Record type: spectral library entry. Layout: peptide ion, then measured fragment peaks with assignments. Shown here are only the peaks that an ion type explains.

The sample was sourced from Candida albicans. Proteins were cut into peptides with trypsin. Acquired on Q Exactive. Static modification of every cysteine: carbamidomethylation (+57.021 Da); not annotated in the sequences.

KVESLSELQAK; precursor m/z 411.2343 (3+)
86.097   1000 (L/I immonium)
101.071   97 (Q immonium)
102.055   171 (E immonium)
129.103   568 (y1-H2O)
130.087   62 (y1-NH3)
147.113   109 (y1)
218.150   112 (y2)
328.197   89 (y3-H2O)
329.182   114 (y3-NH3)
346.210   66 (y3)
426.234   129 (b4-H2O)
444.246   200 (b4)
459.294   328 (y4)
557.329   145 (b5)
570.329   64 (y5-H2O)
588.334   177 (y5)
675.368   254 (y6)
How sure: secure